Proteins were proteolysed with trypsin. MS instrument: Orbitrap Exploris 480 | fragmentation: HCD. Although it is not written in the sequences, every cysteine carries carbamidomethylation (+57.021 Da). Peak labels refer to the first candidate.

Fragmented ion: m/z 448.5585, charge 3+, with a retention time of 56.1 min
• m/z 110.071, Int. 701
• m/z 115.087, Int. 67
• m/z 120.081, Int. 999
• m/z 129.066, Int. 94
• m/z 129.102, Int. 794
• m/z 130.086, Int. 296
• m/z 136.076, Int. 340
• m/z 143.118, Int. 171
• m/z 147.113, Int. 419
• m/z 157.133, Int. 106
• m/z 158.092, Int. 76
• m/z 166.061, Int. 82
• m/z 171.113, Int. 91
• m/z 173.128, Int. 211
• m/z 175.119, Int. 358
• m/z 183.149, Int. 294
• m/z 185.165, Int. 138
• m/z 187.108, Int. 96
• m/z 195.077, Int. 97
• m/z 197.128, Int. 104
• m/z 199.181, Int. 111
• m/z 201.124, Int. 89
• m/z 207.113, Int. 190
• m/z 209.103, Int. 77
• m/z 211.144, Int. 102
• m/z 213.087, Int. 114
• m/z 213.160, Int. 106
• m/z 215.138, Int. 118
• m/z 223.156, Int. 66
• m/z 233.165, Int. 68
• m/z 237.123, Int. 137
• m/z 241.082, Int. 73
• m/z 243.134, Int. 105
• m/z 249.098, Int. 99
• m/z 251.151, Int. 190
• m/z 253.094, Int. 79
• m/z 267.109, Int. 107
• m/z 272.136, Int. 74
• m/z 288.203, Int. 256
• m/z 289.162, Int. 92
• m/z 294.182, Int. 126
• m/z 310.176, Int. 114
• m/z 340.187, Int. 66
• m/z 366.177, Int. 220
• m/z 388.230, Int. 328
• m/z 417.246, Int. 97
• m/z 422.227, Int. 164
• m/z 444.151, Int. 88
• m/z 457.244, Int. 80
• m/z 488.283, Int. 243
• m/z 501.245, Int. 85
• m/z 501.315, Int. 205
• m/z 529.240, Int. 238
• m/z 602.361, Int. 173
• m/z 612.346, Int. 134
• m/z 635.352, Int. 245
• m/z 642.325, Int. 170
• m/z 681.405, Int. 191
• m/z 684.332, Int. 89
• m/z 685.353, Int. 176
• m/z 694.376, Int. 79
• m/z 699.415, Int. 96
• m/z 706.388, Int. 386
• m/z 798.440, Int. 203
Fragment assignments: {"175.119": "y1", "288.203": "y2", "417.246": "y3", "488.283": "y4", "635.352": "y5", "706.388": "y6", "422.227": "y7^2+", "158.092": "y1-NH3", "241.082": "b2-H2O", "110.071": "immonium H", "120.081": "immonium F"}
Ranking:
- EELEHAFAELR, probability 99%
PTMs: none
Formula: C59H90N16O20
Precursor error: +1.4 ppm
Share of listed intensity explained: 31%
Cleavages seen: 7 of 10
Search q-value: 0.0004
Precursor neutral mass: 1342.654 Da